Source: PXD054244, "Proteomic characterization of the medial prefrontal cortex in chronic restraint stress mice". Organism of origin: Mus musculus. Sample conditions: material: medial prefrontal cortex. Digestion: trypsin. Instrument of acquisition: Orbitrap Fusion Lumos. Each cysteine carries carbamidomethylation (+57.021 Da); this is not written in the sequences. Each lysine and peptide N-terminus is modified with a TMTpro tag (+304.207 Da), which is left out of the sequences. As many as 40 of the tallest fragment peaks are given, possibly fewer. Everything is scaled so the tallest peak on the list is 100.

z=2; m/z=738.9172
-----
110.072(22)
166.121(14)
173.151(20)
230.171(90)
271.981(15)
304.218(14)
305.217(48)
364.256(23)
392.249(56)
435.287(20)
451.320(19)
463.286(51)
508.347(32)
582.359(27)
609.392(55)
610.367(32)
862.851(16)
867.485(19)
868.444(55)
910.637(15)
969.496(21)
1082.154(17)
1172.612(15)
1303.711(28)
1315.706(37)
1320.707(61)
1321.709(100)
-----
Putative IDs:
#1 SAFEETGK, near certain, 99%
Modified residues: only the fixed ones
Chemical formula: C53[13C]14H107N11[15N]4O21
Mass error: +5.5 ppm
Share of listed intensity explained: 50%
Protein's organism: Mus musculus
Residues whose order the peaks leave open: none
Interpreted peaks: whole tag (305.217), a1 (364.256), b1 (392.249), a2 (435.287), y1 (451.320), b2 (463.286), y2 (508.347), a3 (582.359), y3 (609.392), b3 (610.367), y5 (867.485), b5 (868.444), b6 (969.496)